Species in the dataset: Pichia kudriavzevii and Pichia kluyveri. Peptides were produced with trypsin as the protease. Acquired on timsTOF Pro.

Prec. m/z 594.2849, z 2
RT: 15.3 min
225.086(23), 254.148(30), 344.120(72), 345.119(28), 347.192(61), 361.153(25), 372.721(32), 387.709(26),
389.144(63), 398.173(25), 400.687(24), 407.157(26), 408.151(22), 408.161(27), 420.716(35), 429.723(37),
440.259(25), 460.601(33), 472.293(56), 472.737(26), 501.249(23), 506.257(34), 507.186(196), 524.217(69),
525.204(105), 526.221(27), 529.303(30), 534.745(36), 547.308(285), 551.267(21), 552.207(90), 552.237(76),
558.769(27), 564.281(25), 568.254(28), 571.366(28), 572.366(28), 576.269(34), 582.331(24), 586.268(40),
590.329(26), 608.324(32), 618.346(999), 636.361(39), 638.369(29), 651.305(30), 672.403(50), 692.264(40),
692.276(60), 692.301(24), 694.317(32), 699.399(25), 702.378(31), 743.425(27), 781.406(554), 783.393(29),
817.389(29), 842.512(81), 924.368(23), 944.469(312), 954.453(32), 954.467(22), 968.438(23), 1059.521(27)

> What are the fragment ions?
347.192 -> y3 +AEK, 547.308 -> y5 +SL, 618.346 -> y6 +A, 781.406 -> y7 +Y, 944.469 -> y8 +Y, 472.737 -> y8^2, 407.157 -> b3 +ENY, 529.303 -> y5-H2O, 389.144 -> b3-H2O, 552.207 -> b4-H2O, 398.173 -> int. YYA

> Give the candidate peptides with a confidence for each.
ENYYASLAEK (99%)

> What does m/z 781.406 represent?
The m/z 781.406 peak is y7, meaning the last 7 residues (YASLAEK), charge 1+.

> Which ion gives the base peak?
The identity of the m/z 618.346 peak is y6: the last 6 residues (ASLAEK), charge 1+.